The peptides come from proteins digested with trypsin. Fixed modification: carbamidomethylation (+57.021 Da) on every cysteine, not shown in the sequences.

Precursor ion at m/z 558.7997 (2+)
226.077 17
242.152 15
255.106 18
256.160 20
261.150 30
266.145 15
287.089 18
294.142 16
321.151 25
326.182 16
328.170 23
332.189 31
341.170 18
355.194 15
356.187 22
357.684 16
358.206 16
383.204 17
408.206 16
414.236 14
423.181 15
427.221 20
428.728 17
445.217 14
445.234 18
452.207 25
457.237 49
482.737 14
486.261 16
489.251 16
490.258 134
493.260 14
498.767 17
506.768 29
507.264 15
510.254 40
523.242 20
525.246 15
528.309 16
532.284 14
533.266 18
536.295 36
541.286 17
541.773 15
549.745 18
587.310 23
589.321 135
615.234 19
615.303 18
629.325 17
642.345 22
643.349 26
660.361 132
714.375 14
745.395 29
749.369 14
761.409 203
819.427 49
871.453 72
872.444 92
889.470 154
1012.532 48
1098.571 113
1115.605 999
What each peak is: 761.409 [y8], 889.470 [y9], 589.321 [y6], 490.258 [y5], 660.361 [y7], 872.444 [y9-NH3], 871.453 [y9-H2O], 457.237 [b4], 510.254 [b5-H2O], 332.189 [y3], 261.150 [y2], 643.349 [y7-NH3], 356.187 [b3], 642.345 [y7-H2O], 445.234 [y9^2], 493.260 [y10-NH3^2], 714.375 [b7]
Shortlist: {"NLQTAVSAANK": 0.99}
Chemical formula: C46H81N15O17; Theoretical neutral mass: 1115.5935 Da; Matched intensity: 37%; Bonds covered: 8 of 10; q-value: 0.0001; Observed mass: 1115.585 Da